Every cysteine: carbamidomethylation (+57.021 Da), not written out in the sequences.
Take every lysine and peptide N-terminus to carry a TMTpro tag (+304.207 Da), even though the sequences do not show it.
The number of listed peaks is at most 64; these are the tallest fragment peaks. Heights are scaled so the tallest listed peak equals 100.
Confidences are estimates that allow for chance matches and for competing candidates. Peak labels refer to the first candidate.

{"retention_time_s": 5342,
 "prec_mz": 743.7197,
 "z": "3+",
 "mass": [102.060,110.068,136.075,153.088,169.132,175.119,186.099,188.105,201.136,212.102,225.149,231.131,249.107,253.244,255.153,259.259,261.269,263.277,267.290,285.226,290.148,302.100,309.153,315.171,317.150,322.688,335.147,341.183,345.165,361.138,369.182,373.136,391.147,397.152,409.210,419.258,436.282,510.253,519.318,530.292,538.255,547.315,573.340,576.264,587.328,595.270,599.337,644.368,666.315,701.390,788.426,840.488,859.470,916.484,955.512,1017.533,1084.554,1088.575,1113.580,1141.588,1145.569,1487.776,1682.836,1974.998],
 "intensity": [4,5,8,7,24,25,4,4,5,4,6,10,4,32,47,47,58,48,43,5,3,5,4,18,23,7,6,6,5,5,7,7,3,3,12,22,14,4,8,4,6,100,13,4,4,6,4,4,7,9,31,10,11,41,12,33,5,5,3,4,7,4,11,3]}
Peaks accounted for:
175.119 → y1 +R
290.148 → y2 +D
573.340 → y5 +GLL
701.390 → y6 +Q
788.426 → y7 +S
859.470 → y8 +A
916.484 → y9 +G
1017.533 → y10 +T
1088.575 → y11 +A
1145.569 → y12 +G
1682.836 → y17
419.258 → b1 +N
547.315 → b2 +Q
644.368 → b3 +P
840.488 → b5 +PV
955.512 → b6 +D
1084.554 → b7 +E
1141.588 → b8 +G
530.292 → b2-17
519.318 → a2
1113.580 → a8
302.100 → DEG internal
373.136 → DEGA internal
409.210 → PPVD internal
538.255 → PPVDE internal
595.270 → PPVDEG internal
Ranking:
#1 NQPPVDEGATGASQGLLDR | very strong
Formula: C87[13C]7H154N26[15N]2O34 | Calculated monoisotopic mass: 2228.1358 Da | Precursor error: +0.7 ppm | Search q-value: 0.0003 | Measured neutral mass: 2228.137 Da

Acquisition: Organism of origin: Cricetulus griseus. Sample details: run type: fraction series; strain: CHO-K1 GS; material: cells; extract: tryptic peptides, high pH reversed-phase fraction; fraction: fraction 1. Protease: trypsin. MS instrument: timsTOF Pro.